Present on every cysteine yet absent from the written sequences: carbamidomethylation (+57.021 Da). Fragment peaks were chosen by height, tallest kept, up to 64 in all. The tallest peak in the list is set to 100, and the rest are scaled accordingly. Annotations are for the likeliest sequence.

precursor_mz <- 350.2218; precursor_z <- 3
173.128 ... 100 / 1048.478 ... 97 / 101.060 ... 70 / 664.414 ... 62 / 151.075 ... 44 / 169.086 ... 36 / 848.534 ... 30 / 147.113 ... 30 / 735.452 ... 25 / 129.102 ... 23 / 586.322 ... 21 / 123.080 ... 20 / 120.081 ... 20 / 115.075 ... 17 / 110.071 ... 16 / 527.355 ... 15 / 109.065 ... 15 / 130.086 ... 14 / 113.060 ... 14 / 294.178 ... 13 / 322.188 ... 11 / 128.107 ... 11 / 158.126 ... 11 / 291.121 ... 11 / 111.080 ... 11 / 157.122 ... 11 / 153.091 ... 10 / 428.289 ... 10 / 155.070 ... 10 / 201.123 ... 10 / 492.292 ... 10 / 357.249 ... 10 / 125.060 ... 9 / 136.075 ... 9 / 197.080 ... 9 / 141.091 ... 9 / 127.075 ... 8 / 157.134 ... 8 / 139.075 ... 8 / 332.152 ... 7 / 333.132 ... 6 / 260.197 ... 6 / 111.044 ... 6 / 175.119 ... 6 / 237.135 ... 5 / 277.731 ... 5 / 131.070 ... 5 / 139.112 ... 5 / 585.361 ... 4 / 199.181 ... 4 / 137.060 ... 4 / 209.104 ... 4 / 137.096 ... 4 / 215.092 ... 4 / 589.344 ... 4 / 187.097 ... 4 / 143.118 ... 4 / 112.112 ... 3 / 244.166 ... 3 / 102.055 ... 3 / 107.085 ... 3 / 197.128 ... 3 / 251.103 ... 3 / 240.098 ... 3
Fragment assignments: y1 +K (147.11) | y2 +L (260.20) | y3 +P (357.25) | y4 +A (428.29) | y5 +V (527.36) | y6 +H (664.41) | y7 +A (735.45) | y8 +L (848.53) | b2 +SI (201.12) | y1-18 (129.10) | y1-17 (130.09) | a2 (173.13) | internal LAH (322.19) | immonium H (110.07)
Possible sequences:
1) SILAHVAPLK (confidence 0.99)
Mods: none
Molecular formula: C49H85N13O12
Mass error: -0.5 ppm
Matched intensity: 37%
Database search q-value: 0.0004
Precursor neutral mass: 1047.644 Da

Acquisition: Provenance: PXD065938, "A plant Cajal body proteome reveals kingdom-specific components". Sample species: Nicotiana benthamiana. Recorded for this sample: material: leaf nuclear fractions and isolated Cajal bodies; extract: fluorescence-activated sorted nuclei and particles, crosslink reversed; method: label-free, Orbitrap Exploris 480, top20 HCD; pooled peak list. The proteins were cleaved with trypsin. Fragments with a clear isotope pattern were recalculated as singly charged ions.